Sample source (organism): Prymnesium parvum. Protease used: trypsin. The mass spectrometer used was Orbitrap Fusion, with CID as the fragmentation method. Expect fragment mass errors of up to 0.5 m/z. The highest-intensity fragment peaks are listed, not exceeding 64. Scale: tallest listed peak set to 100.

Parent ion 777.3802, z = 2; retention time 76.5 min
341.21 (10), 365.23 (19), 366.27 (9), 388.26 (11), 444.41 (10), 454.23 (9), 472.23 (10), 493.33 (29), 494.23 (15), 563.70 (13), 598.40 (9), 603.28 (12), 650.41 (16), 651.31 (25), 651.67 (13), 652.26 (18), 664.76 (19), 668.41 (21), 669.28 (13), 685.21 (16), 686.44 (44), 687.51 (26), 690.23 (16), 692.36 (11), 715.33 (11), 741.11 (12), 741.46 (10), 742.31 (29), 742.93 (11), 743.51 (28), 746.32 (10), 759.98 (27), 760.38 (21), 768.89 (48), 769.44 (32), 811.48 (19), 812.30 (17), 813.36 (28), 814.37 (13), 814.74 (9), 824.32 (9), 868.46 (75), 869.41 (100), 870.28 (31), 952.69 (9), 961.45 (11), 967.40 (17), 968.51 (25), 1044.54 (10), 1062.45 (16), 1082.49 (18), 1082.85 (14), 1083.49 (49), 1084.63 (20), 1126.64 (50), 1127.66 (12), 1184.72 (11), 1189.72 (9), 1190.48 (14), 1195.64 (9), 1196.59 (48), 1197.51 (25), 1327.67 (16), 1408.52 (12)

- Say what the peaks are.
  341.21 b4-18 | 365.23 y3 | 444.41 a5 | 454.23 b5-18 | 472.23 b5 | 493.33 y5 | 598.40 y12^2 | 651.31 y7 | 668.41 b7-18 | 686.44 b7 | 687.51 b7 13C | 811.48 y8 | 868.46 y9 | 967.40 y10 | 1082.49 y11 | 1189.72 b13 | 1195.64 y12

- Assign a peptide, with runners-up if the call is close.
  ASTVLDVGC(cam)GTGAFAK
P(correct): 99%

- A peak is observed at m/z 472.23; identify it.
  The peak at m/z 472.23 belongs to b5, i.e. the first 5 residues (ASTVL), charge 1+.

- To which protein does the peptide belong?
  Methyltransferase domain-containing protein (AB1Y20_002631, A0AB34JBR0), residues 76 to 91.

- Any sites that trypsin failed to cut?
  Missed sites: 0.